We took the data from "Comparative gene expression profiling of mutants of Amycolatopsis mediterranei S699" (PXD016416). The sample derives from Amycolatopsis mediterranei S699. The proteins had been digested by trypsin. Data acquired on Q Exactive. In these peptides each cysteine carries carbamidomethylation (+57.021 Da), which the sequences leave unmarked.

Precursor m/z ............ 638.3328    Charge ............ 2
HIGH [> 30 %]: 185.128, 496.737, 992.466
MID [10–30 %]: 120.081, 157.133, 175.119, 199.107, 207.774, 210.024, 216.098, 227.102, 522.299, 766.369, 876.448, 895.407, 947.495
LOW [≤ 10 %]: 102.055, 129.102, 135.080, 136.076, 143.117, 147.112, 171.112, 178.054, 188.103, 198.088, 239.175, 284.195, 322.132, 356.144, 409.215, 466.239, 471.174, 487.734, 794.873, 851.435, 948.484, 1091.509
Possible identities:
1. LAVPEEDLSFR | 99%
Precursor mass error: +0.3 ppm
Cleavages seen: 7 of 10
Organism: Amycolatopsis mediterranei
Observed mass: 1274.651 Da
Order taken from the database: L1-A2, E6-D7, S9-F10
Peak assignments:
102.055: Imm-E
120.081: Imm-F
143.117: AV-28 internal
157.133: a2
171.112: AV internal
175.119: y1
185.128: b2
199.107: PE-28 internal
227.102: PE internal
284.195: b3
356.144: PEE internal
409.215: y3
487.734: y8-18^2+
496.737: y8^2+
522.299: y4
766.369: y6
895.407: y7
992.466: y8
1091.509: y9